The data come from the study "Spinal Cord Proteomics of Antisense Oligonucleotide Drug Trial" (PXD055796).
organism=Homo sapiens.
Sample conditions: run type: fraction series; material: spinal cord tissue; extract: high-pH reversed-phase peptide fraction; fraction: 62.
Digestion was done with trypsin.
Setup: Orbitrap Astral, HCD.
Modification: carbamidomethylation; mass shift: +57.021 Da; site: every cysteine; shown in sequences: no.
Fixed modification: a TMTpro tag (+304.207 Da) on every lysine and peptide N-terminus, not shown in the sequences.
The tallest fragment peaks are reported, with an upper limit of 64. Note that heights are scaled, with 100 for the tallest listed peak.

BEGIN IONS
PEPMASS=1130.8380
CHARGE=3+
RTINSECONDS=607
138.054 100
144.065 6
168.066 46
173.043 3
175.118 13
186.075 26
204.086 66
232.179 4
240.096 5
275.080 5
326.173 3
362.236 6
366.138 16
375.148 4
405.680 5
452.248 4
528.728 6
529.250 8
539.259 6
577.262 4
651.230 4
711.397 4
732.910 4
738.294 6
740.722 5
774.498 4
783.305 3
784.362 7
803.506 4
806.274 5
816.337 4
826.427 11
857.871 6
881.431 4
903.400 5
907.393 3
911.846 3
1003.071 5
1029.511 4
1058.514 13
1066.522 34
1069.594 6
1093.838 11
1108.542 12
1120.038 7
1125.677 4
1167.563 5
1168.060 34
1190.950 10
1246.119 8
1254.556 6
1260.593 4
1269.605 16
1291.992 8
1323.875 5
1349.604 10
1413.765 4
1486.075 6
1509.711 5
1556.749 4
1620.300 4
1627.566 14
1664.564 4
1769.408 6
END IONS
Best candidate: GTFTDCALAN(+1257.45)MTEQIR as its M+1 isotope
P(correct): 90%
Next best: -
PTMs: an N-glycan of composition HexNAc3Hex4 on N10; Chemical formula: C131[13C]7H226N26[15N]2O65S2; Calculated mass: 3388.4857 Da; Matched intensity: 58%; Backbone bonds with an ion: 4 of 15; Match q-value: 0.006; Taxon: Homo sapiens
Peaks accounted for:
mz,ion
175.118,y1
362.236,b1
711.397,b4
826.427,b5
1058.514,y9-NH3
138.054,HexNAc fragment oxonium
144.065,HexNAc fragment oxonium
168.066,HexNAc-2H2O oxonium
186.075,HexNAc-H2O oxonium
204.086,HexNAc oxonium
366.138,HexHexNAc oxonium
1066.522,Y0++
1168.060,Y1++
1269.605,Y2++